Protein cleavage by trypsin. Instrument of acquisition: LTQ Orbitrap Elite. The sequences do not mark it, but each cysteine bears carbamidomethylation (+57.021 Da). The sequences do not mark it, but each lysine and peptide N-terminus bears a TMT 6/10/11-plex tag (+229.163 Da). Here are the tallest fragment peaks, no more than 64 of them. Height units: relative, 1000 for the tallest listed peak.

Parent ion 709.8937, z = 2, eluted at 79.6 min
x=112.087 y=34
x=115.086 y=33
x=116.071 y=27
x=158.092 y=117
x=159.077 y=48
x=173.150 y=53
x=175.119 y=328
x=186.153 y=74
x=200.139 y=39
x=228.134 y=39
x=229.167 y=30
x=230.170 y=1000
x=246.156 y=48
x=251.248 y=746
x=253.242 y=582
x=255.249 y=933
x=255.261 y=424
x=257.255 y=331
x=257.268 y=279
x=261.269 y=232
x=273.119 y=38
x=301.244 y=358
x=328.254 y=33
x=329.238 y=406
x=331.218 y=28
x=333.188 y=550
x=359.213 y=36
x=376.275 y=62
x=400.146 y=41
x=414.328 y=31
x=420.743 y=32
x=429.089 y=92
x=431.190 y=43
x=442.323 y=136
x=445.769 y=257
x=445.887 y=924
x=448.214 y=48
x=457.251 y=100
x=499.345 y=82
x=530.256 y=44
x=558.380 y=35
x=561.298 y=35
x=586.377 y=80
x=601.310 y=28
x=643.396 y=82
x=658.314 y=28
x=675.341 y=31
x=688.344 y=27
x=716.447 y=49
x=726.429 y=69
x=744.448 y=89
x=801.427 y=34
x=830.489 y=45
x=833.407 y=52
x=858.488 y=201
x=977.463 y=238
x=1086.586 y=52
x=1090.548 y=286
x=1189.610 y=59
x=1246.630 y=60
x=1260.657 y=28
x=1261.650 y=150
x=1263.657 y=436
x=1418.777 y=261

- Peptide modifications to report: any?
  Negative.

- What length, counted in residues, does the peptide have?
  12 residues in total.

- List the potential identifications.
  - VIGSGTNLDSAR - confident, 99%

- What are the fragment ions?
    175.12 y1 +R
  246.16 y2 +A
  333.19 y3 +S
  448.21 y4 +D
  561.30 y5 +L
  675.34 y6 +N
  833.41 y8 +GT
  977.46 y10 +GS
  1090.55 y11 +I
  329.24 b1 +V
  442.32 b2 +I
  499.35 b3 +G
  586.38 b4 +S
  643.40 b5 +G
  744.45 b6 +T
  858.49 b7 +N
  158.09 y1-NH3
  431.19 y4-NH3
  658.31 y6-NH3
  726.43 b6-H2O
  301.24 a1
  414.33 a2
  558.38 a4
  716.45 a6
  830.49 a7
  1418.78 prec
  273.12 int. GTN
  112.09 immonium R-NH3
  230.17 cleaved tag

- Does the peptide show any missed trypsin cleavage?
  No site was missed.